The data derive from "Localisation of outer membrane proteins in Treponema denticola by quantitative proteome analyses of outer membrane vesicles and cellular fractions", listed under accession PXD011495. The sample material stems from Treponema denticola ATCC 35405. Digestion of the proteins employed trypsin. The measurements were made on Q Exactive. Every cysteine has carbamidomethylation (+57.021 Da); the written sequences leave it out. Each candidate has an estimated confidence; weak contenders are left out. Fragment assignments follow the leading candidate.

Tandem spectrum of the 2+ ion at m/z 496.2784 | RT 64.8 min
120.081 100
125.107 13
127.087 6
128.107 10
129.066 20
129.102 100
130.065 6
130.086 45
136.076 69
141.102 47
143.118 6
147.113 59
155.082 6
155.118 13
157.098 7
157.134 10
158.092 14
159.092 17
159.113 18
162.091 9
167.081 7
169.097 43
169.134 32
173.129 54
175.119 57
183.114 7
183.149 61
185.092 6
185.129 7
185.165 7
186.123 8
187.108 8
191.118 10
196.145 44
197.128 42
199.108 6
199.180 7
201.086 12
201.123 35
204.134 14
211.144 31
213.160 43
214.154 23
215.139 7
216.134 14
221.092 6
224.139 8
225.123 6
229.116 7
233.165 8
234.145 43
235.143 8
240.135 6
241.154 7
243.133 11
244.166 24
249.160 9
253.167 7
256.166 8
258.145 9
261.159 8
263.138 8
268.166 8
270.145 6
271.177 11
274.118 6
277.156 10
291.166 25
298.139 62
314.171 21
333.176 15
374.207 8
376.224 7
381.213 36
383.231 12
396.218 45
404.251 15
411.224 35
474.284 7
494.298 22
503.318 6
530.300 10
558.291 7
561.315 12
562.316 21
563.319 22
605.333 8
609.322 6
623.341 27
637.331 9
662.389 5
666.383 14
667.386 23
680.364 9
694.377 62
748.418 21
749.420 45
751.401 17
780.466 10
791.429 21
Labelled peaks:
mz,ion
120.08,imm(F)
129.10,y1-H2O
130.09,y1-NH3
147.11,y1
173.13,a2
183.11,b2-H2O
201.12,b2
216.13,y2-H2O
234.15,y2
298.14,internal PAE
314.17,internal AEL
381.21,y3
396.22,y7 2+
411.22,internal PAEL
494.30,y4
558.29,internal PAELF
605.33,y5-H2O
623.34,y5
694.38,y6
791.43,y7
Proposed sequence: LSPAELFSK
Probability: 99%
Other contenders: n/a
Modifications: none
Chemical formula: C46H74N10O14
Theoretical neutral mass: 990.5386 Da
Matched intensity: 39%
Cleavages seen: 7 of 8
From protein: Methionine--tRNA ligase (metG, Q73NT9)
Position in protein: 616-624
Observed mass: 990.542 Da
Order not shown by the fragments: L1-S2